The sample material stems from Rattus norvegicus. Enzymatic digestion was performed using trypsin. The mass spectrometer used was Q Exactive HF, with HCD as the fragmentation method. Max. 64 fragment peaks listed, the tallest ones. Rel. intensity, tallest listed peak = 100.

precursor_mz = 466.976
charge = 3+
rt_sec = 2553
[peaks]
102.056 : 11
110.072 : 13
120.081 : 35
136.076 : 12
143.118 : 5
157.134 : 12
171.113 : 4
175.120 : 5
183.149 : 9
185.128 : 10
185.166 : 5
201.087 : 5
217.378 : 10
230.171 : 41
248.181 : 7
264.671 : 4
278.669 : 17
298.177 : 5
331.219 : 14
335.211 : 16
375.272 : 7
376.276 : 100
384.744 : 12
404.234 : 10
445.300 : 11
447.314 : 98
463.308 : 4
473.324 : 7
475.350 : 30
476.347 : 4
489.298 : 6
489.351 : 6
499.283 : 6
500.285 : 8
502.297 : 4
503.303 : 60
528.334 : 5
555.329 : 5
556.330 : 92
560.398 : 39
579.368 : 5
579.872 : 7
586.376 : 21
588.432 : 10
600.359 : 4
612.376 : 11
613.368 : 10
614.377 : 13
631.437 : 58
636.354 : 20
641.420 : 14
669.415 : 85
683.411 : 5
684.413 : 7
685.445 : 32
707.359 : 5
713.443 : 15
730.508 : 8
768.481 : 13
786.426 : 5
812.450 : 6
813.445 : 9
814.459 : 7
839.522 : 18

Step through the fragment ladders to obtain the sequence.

The precursor m/z of 466.976 at charge 3+ translates to a neutral mass of 1397.906 Da.

The y series is read from the C-terminus and starts from water plus a proton (19.018):
y1 376.276: +357.258 = K(+229.16)
y2 447.314: +71.038 = A
y3 560.398: +113.084 = L/I
y4 631.437: +71.039 = A
y5 730.508: +99.071 = V
From the last y ion to the intact peptide (MH+): 668.41 = an unassigned stretch

b series (read from the N-terminus; start 1.007, a proton):
b1 331.219: +330.212 = T with the terminal +229.16
b3 556.330: +225.111 = a gap, perhaps P + Q
b4 669.415: +113.085 = L/I
b5 768.481: +99.066 = V
b6 839.522: +71.041 = A
Step from the final b ion to the whole peptide (MH+ - H2O): 541.38 = an unassigned stretch

Result: [+229.1629]-T(225.111 Da)LVALAK[+229.1629], incomplete where a mass is shown. Mass does not tell L from I, so L stands for either.

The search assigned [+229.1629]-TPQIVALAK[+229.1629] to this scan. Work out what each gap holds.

- PQ: calculated 225.111, observed 225.111
Peptide mass: 1397.901 Da (calculated).

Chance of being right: 0.99
Identified fragments:
m/z 143.118: internal-VA-CO
m/z 157.134: internal-AL-CO
m/z 171.113: internal-VA
m/z 185.128: internal-AL
m/z 230.171: tag ion
m/z 331.219: b1
m/z 376.276: y1
m/z 447.314: y2
m/z 528.334: a3
m/z 556.330: b3
m/z 560.398: y3
m/z 631.437: y4
m/z 641.420: a4
m/z 669.415: b4
m/z 730.508: y5
m/z 768.481: b5
m/z 839.522: b6